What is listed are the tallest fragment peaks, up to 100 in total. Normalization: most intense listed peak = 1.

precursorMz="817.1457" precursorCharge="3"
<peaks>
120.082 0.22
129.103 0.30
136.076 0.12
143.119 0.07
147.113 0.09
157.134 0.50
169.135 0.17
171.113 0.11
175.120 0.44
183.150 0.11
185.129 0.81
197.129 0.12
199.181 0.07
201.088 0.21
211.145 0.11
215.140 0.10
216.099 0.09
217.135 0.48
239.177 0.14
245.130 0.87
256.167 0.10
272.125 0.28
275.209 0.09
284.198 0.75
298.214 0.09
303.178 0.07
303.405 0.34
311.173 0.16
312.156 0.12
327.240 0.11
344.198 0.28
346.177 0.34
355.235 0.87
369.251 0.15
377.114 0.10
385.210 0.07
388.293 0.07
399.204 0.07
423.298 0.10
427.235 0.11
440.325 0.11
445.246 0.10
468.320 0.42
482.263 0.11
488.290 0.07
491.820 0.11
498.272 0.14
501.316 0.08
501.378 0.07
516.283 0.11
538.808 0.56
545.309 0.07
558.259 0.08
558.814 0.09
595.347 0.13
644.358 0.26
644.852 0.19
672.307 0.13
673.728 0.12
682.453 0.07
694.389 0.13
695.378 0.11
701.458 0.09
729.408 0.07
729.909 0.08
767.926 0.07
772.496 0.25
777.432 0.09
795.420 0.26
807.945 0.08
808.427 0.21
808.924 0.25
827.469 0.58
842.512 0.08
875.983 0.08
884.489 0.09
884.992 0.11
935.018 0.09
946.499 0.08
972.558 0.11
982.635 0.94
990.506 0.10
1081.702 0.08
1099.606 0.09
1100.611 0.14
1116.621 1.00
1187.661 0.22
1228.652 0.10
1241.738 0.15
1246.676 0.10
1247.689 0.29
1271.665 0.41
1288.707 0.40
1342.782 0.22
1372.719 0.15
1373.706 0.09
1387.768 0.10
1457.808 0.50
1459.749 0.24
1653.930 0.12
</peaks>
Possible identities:
#1 ALVAIITNPVN[Deamidated]TC[Carbamidomethyl]VPIAAEILKK [very high]
Modified residues: deamidation on N11 and carbamidomethylation on C13
Chemical formula: C111H193N27O32S
Monoisotopic mass: 2448.4026 Da
Precursor error: +5.2 ppm
Backbone bonds with an ion: 18 of 22
Measured neutral mass: 2448.415 Da
Residues the ladder does not order: A1-L2, P9-V10, P15-I16, A18-E19
Annotated peaks: y9 at 982.635, b4 at 355.235, b2 at 185.129, b3 at 284.198, y15^2 at 827.469, y13 at 1457.808, a2 at 157.134, b5 at 468.320, y1-H2O at 129.103, internal AAE at 272.125, y7 at 772.496, y12 at 1342.782, internal NPV at 311.173, y11 at 1241.738, internal PIAAEI at 595.347, internal PVN[Deamidated]TC[Carbamidomethyl]V at 672.307, y15 at 1653.930, internal PVN[Deamidated] at 312.156, y9^2 at 491.820, y16^2 M+1 at 884.992, internal PIAAE at 482.263, a5 at 440.325, a4 at 327.240, internal IAA at 256.167, internal N[Deamidated]TC[Carbamidomethyl] at 377.114, y6 at 701.458, y1 at 147.113, y17^2 at 935.018, y16^2 at 884.489, internal AII at 298.214, y2 at 275.209, y10 at 1081.702, y13^2 M+1 at 729.909, y16-NH3^2 at 875.983, y13^2 at 729.408, y3 at 388.293, y4 at 501.378, internal IAAE at 385.210, b7 at 682.453

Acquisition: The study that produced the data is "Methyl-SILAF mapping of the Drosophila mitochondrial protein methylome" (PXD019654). The sample comes from Drosophila melanogaster. Larvae grown on holidic food with light or isotope-labelled serine; total larval proteins reduced, alkylated, trypsin-digested, desalted on C18; LC-MS/MS on Q Exactive HF. The digest was prepared with trypsin. The data were collected using HCD fragmentation.